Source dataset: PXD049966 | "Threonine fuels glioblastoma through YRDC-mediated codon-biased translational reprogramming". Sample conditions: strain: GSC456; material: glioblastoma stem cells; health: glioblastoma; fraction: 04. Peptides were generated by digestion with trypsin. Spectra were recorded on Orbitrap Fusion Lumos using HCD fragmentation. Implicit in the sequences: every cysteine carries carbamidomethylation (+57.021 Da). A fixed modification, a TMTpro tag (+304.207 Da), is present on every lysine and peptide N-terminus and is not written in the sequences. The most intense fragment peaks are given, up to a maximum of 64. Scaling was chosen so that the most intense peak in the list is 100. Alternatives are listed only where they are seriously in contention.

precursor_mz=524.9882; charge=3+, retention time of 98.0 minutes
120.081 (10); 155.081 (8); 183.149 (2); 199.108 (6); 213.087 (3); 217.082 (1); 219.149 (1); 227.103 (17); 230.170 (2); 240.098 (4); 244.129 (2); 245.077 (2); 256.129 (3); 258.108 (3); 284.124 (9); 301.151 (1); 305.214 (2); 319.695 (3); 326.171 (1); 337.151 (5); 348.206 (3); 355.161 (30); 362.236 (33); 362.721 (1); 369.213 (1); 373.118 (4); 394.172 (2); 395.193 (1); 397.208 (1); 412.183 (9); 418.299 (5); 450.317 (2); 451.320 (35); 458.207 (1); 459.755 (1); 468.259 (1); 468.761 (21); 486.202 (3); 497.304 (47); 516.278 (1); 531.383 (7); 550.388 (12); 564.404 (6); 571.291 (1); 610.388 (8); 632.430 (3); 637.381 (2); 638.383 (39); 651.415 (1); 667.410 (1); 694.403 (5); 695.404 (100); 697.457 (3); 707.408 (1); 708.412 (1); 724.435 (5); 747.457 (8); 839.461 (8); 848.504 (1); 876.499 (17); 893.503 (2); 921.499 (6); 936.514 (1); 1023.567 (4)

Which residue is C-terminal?
Lysine [K].

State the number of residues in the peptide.
8 residues in total.

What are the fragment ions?
451.320: y1 | 550.388: y2 | 697.457: y3 | 418.299: b1 | 531.383: b2 | 632.430: b3 | 747.457: b4 | 876.499: b5 | 1023.567: b6 | 848.504: a5 | 120.081: immonium F | 305.214: whole tag

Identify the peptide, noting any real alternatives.
LITDEFVK
Posterior probability: 99%
Next best: none

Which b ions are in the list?
b1, b2, b3, b4, b5 and b6.

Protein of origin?
Trophinin (TRO, Q12816), residues 579 to 586 (shared; other genes: 1).

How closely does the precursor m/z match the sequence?
Calculated m/z: 524.9879; error: +0.5 ppm.

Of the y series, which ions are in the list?
y1, y2 and y3.